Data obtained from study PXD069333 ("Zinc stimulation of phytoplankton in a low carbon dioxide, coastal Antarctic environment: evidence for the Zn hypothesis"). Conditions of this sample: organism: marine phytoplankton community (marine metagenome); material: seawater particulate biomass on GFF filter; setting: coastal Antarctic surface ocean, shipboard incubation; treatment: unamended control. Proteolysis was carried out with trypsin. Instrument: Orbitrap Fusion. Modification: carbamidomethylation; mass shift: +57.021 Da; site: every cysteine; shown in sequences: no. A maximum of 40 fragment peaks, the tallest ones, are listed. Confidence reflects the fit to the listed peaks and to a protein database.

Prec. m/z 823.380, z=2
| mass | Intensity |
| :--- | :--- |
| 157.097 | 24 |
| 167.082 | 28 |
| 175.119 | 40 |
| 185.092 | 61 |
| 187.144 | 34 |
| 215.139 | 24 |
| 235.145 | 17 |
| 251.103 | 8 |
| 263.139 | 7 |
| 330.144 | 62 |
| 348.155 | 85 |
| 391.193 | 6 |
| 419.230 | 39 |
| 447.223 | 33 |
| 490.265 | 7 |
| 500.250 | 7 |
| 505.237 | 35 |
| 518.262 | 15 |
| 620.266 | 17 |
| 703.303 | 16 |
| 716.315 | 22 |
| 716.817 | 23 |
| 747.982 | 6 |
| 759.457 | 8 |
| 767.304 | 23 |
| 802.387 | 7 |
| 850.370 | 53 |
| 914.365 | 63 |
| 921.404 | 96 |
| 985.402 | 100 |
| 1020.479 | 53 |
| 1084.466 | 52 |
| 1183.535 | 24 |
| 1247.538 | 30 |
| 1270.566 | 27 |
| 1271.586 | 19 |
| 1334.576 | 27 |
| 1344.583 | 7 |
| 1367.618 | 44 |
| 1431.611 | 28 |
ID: ITPSYVAFM(diox)ENGER, probability 85%
Modified residues: dioxidation on M9 | Formula: C71H108N18O25S | Calculated monoisotopic mass: 1644.7454 Da | Intensity explained: 52% | Backbone bonds with an ion: 8 of 13 | Residues the ladder does not order: I1-T2, M9-E13
Annotation: y1+ = 175.119, a2+ = 187.144, b2+ = 215.139, PSY-H2O internal = 330.144, PSY internal = 348.155, PSYV internal = 447.223, PSYVA internal = 518.262, y12++ = 716.315, y12++ M+1 = 716.817, y6+ = 767.304, y7+ = 914.365, y8+ = 985.402, y9+ = 1084.466, y10+ = 1247.538, y11+ = 1334.576, y12+ = 1431.611